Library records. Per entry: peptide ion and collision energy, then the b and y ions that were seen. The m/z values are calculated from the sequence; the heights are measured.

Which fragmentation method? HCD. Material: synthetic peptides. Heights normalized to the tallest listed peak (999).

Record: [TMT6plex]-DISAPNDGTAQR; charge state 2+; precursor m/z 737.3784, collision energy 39
175.119	320	y1
303.178	30	y2
345.197	709	b1
374.215	50	y3
458.281	230	b2
475.262	10	y4
532.284	999	y5
545.313	370	b3
616.350	470	b4
647.311	30	y6
713.403	10	b5
761.354	20	y7
827.446	40	b6
858.406	160	y8
929.444	60	y9
942.473	180	b7
999.494	40	b8
1016.476	130	y10
1100.542	20	b9
1129.560	150	y11
1171.579	20	b10
1299.638	30	b11

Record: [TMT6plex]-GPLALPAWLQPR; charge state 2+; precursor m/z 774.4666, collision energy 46
175.119	220	y1
272.172	430	y2
287.192	410	b1
384.244	130	b2
400.230	60	y3
497.328	529	b3
513.314	60	y4
568.366	999	b4
681.450	609	b5
699.394	50	y5
770.431	30	y6
778.502	50	b6
849.540	220	b7
867.484	190	y7
980.568	40	y8
1035.619	20	b8
1051.605	50	y9
1164.689	20	y10
1261.742	30	y11

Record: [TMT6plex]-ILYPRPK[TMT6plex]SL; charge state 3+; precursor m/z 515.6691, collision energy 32
337.226	400	y4++
343.254	400	b1
436.781	999	b5++
456.338	599	b2
545.335	200	y7++
601.877	599	y8++
619.402	799	b3
673.445	999	y4

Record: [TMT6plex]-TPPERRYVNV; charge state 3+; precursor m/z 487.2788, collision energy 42
118.086	80	y1
232.129	60	y2
331.218	999	b1
403.735	90	y6++
405.737	70	b5++
428.271	50	b2
483.788	50	b6++
516.783	60	y8++
565.309	180	y9++
614.854	50	b8++
650.362	40	y5
654.366	120	b4
806.463	20	y6
810.467	20	b5

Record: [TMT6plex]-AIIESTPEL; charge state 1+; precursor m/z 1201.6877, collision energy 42
301.207	999	b1
358.197	30	y3
414.291	659	b2
527.375	200	b3
656.418	180	b4
743.450	40	b5

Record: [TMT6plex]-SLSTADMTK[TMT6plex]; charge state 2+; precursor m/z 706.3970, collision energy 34
317.202	755	b1
376.276	950	y1
430.286	512	b2
477.323	341	y2
517.318	244	b3
608.364	999	y3
618.366	244	b4
689.403	244	b5
723.391	268	y4
794.428	244	y5
804.430	877	b6
895.476	317	y6
935.471	146	b7
982.508	317	y7
1036.518	195	b8
1095.592	146	y8

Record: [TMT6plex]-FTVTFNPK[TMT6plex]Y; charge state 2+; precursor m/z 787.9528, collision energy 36
377.239	470	b1
478.286	519	b2
539.339	70	y2
577.355	320	b3
636.392	999	y3
678.402	340	b4
697.416	180	b8++
750.435	240	y4
825.471	180	b5
897.503	130	y5
939.514	340	b6
998.551	180	y6
1036.567	20	b7
1097.619	70	y7
1198.667	110	y8

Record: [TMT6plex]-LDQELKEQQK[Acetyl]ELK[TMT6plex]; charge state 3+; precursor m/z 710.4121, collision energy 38
376.276	999	y1
394.758	30	y4++
478.784	30	b6++
489.360	639	y2
618.402	719	y3
788.508	430	y4
916.567	190	y5
956.561	120	b6
1044.625	50	y6
1085.604	90	b7
1173.668	60	y7
1213.663	60	b8
1341.721	30	b9

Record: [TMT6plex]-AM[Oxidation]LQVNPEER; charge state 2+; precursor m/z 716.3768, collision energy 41
175.119	999	y1
301.207	589	b1
304.162	929	y2
433.204	30	y3
448.243	170	b2
530.257	390	y4
561.327	100	b3
644.300	170	y5
689.385	190	b4
743.368	170	y6
788.454	50	b5
871.427	190	y7
902.497	70	b6
984.511	240	y8
1128.592	10	b8

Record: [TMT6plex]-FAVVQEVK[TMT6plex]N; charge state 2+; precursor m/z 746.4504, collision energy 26
377.239	230	b1
448.276	240	b2
490.319	180	y2
547.344	370	b3
589.387	180	y3
646.413	310	b4
680.424	999	b8++
718.430	180	y4
774.471	150	b5
846.488	300	y5
903.514	180	b6
945.557	410	y6
1002.582	150	b7
1044.625	190	y7
1115.662	250	y8

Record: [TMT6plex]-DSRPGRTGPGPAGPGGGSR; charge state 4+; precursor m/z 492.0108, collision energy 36
175.119	83	y1
265.638	226	y6++
294.148	48	y7++
294.669	131	b3++
319.172	12	y3
345.197	630	b1
352.863	12	b8+++
376.194	59	y4
378.193	48	y9++
404.221	71	b10+++
432.229	36	b2
433.215	285	y5
436.572	59	b11+++
460.251	71	b12+++
479.258	107	b13+++
511.609	24	b14+++
511.938	24	y17+++
530.268	190	y6
530.616	48	b15+++
540.949	999	y18+++
549.624	59	b16+++
568.631	59	b17+++
587.290	238	y7
605.828	36	b10++
654.354	24	b11++
658.327	119	y8
689.353	321	y16++
718.384	59	b13++
755.379	59	y9
812.401	24	y10
909.454	12	y11
966.475	12	y12